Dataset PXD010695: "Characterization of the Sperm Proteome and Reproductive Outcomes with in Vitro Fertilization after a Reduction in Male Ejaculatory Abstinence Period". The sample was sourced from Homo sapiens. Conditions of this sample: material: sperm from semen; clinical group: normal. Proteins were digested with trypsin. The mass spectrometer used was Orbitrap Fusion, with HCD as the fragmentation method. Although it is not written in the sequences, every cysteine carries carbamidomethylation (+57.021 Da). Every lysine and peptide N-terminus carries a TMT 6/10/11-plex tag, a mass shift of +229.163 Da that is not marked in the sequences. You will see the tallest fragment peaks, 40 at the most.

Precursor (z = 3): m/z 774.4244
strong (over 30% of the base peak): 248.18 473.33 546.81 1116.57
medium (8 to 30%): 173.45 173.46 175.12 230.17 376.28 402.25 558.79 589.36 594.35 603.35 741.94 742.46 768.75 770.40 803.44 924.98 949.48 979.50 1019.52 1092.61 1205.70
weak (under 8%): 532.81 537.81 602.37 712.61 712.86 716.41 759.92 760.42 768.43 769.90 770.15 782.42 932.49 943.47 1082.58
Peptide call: TKDMASLPSESNEPK (99%)
Molecular formula: C91[13C]12H172N21[15N]3O33S | Precursor error: -1.7 ppm | Protein: SEC23-interacting protein (SEC23IP, Q9Y6Y8) | Position in protein: 732-746 | Species: Homo sapiens | Precursor neutral mass: 2320.251 Da | Order taken from the database: T1-D3, M4-S6
Ion assignments: 473.33: y_2, 546.81: b_6^2, 1116.57: y_8, 603.35: b_7^2, 230.17: cleaved tag, 402.25: b_3^2, 768.75: precursor-NH3^3, 803.44: y_5, 1205.70: b_7, 1092.61: b_6, 376.28: y_1, 558.79: y_8^2, 1019.52: y_7, 594.35: b_7-H2O^2, 924.98: b_13^2, 716.41: y_4, 537.81: b_6-H2O^2, 602.37: y_3, 768.43: precursor-H2O^3, 932.49: y_6, 760.42: b_10^2 M+1, 759.92: b_10^2